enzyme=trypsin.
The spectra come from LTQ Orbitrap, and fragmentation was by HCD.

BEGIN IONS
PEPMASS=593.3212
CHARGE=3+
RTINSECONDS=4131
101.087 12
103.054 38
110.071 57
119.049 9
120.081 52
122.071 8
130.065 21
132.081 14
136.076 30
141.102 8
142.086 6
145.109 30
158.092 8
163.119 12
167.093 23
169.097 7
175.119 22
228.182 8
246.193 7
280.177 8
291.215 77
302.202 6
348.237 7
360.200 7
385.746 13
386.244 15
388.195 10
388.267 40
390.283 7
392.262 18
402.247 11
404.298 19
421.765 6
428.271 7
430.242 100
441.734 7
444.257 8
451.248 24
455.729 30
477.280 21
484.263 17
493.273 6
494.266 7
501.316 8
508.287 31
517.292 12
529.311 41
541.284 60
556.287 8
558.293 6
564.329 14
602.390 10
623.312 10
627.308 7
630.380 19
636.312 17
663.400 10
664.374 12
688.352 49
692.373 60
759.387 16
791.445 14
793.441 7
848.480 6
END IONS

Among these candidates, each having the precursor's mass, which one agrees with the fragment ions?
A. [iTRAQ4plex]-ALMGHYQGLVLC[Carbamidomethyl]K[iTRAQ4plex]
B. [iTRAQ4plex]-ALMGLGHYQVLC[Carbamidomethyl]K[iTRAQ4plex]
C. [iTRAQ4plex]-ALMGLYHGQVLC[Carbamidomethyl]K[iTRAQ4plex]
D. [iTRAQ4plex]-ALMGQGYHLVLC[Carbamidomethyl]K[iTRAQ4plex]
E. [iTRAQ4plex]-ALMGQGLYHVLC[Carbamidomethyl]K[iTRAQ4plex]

(C)
Looking at matched b and y ions, we get 7 for A, 10 for B, 13 for C, 7 for D and 7 for E.

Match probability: 0.90
Peaks accounted for: 291.215 y1 | 451.248 y2 | 564.329 y3 | 663.400 y4 | 791.445 y5 | 848.480 y6 | 493.273 y7 2+ | 517.292 b4 | 630.380 b5 | 793.441 b6 | 494.266 b8 2+ | 558.293 b9 2+ | 664.374 b11 2+ | 110.071 imm H | 136.076 imm Y | 145.109 intact tag